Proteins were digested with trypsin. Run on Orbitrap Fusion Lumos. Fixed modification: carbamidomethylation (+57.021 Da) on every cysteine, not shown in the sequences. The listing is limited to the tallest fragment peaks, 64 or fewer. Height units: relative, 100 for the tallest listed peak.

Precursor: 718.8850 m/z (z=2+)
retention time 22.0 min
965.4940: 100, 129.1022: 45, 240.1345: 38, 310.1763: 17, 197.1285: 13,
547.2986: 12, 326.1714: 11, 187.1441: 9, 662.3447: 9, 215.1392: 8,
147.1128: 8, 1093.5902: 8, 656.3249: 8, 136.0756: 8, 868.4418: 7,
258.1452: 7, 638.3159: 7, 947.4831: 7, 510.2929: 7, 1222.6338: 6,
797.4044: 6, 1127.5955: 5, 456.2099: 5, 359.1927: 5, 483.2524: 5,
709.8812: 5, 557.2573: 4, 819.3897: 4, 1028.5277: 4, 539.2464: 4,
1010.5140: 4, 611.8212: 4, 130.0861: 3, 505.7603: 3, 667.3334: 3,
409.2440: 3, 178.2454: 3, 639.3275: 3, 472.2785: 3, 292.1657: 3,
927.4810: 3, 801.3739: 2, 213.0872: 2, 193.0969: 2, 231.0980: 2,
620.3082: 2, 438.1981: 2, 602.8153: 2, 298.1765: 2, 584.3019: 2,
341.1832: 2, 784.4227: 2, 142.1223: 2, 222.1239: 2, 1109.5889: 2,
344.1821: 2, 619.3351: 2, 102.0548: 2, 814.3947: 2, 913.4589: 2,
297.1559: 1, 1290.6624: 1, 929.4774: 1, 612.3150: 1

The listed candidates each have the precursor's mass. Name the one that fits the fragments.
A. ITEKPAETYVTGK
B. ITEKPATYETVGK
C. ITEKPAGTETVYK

C, ITEKPAGTETVYK.

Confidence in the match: very strong
Peak labels:
y9: 965.4940
y1-H2O: 129.1022
int EK-H2O: 240.1345
y2: 310.1763
b2-H2O: 197.1285
y10^2+: 547.2986
b3-H2O: 326.1714
a2: 187.1441
y12^2+: 662.3447
b2: 215.1392
y1: 147.1128
y10: 1093.5902
imm(Y): 136.0756
y8: 868.4418
int EK: 258.1452
y9-H2O: 947.4831
y4: 510.2929
y11: 1222.6338
y7: 797.4044
b11: 1127.5955
int PAGTE: 456.2099
int TEK: 359.1927
y9^2+: 483.2524
prec-H2O^2+: 709.8812
int PAGTET: 557.2573
b10: 1028.5277
b10-H2O: 1010.5140
y11^2+: 611.8212
y1-NH3: 130.0861
b10-H2O^2+: 505.7603
y3: 409.2440
b4: 472.2785
y2-H2O: 292.1657
b9: 927.4810
int TE-H2O: 213.0872
int TE: 231.0980
y11-H2O^2+: 602.8153
int TEK-H2O: 341.1832
b11-H2O: 1109.5889
b3: 344.1821
imm(E): 102.0548
b12: 1290.6624